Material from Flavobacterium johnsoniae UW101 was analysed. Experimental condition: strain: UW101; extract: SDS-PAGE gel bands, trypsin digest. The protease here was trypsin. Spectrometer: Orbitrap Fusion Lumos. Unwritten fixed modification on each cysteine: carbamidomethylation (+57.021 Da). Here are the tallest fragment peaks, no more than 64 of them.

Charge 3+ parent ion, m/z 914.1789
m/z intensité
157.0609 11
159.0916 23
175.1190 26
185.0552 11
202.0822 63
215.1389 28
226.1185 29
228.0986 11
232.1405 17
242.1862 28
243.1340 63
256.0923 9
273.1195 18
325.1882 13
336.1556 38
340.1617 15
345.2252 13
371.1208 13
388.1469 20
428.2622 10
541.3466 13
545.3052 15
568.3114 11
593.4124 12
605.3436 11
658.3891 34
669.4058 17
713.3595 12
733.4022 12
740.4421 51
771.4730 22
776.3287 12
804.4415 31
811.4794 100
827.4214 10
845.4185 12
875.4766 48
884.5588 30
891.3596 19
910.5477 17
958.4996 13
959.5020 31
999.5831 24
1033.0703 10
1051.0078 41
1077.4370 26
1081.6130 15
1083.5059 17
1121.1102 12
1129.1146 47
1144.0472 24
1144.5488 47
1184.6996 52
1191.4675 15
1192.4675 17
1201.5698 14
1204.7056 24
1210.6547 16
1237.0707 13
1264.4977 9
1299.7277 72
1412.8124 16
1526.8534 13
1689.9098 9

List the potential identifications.
IEIKPQVDKYNIN(deam)GKDIIILAEGR
Estimated probability: 99%
Other contenders: none

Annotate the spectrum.
175.1190 = y(1); 215.1389 = a(2); 232.1405 = y(2); 243.1340 = b(2); 325.1882 = int(PQV); 545.3052 = y(5); 568.3114 = int(PQVDK); 658.3891 = y(6); 771.4730 = y(7); 884.5588 = y(8); 999.5831 = y(9); 1033.0703 = b(18)-H2O²⁺; 1129.1146 = y(20)²⁺; 1184.6996 = y(11); 1299.7277 = y(12); 1412.8124 = y(13); 1526.8534 = y(14); 1689.9098 = y(15)

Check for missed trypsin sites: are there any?
It contains 2, located after K9 and K15.

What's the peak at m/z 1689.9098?
The ion at m/z 1689.9098 is y(15), corresponding to the last 15 residues (YNINGKDIIILAEGR), charge 1+.

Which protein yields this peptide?
Adenosylhomocysteinase (ahcY, A5FJK3), residues 326 to 349.

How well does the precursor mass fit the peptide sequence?
The expected m/z is 914.1796, making the error -0.8 ppm.